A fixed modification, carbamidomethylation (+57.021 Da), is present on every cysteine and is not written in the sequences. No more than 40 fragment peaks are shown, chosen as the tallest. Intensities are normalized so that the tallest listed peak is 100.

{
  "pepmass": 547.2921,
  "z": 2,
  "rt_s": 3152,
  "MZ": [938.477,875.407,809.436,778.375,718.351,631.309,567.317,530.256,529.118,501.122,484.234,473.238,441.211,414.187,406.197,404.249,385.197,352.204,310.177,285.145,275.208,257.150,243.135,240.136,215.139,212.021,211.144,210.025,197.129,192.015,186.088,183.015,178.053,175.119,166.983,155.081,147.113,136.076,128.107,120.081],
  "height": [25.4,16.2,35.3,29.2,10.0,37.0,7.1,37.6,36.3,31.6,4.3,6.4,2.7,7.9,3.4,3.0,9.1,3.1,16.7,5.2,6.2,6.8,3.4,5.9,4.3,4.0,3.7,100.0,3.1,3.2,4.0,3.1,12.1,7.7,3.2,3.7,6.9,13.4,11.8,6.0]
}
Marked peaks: 147.113 -> y1 +K, 275.208 -> y2 +K, 404.249 -> y3 +E, 567.317 -> y4 +Y, 809.436 -> y6 +EL, 938.477 -> y7 +E, 285.145 -> b2 +(+42.01)-IE, 414.187 -> b3 +E, 128.107 -> a1, 257.150 -> a2, 406.197 -> internal ELY, 136.076 -> imm(Y)
Rank 1: (+42.01)-IEELYEKK
Match confidence: very likely, 90%
Modified residues: acetylation on the N-terminus
Elemental formula: C50H80N10O17
Calculated monoisotopic mass: 1092.5703 Da
Mass error: -0.6 ppm
Matched intensity: 25%
Bond coverage: 7 of 7

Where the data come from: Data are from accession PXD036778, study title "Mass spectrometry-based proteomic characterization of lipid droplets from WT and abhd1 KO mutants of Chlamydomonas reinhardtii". The sample analysed here came from Chlamydomonas reinhardtii. Lipid droplets were isolated from nitrogen-starved Chlamydomonas reinhardtii wild type and two abhd1 insertional knockout mutants. Label-free proteomics compares the LD protein composition between the mutants and wild type, with three replicates each. Conditions of this sample: material: isolated lipid droplets; treatment: nitrogen starvation; genotype: abhd1-2 knockout. Proteolysis: trypsin. The measurements were made on Q Exactive HF.